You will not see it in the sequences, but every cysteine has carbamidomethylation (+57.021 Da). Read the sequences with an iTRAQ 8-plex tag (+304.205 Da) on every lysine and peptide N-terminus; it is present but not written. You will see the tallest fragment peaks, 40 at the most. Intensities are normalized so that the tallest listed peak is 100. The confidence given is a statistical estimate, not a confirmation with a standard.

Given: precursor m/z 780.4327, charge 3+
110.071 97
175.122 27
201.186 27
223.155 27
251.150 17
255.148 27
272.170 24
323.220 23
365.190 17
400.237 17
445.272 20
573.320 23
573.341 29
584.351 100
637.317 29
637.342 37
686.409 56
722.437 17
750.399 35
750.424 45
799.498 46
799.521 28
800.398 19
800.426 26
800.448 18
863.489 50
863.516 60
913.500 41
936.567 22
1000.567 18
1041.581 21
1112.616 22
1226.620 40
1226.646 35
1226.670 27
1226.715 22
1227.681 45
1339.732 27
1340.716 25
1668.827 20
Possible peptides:
1. GM[+15.9949]QLLHINAQLTDALQPR (confidence 99%)
Modified residues: oxidation on M2
Elemental formula: C94[13C]7H171N30[15N]O30S
Monoisotopic mass: 2338.2734 Da
Explained intensity: 64%
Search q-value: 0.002
Species: Felis catus
Fragment ions:
Imm-H 110.07
y(1) 175.12
internal LH-28 223.16
internal LH 251.15
y(2)-17 255.15
y(2) 272.17
internal HIN 365.19
y(3) 400.24
b(2)-64 445.27
y(5) 584.35
b(3) 637.32
b(4)-64 686.41
b(4) 750.42
b(5)-64 799.50
y(7) 800.43
b(5) 863.49
y(8) 913.50
b(6) 1000.57
y(9) 1041.58
y(10) 1112.62
y(11) 1226.65
b(8) 1227.68
y(12) 1339.73

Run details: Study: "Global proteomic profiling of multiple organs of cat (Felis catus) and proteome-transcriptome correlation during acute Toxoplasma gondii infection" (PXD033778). The sample comes from Felis catus. Recorded for this sample: time: 7 days post-infection. The digestion used trypsin. Run on TripleTOF 5600.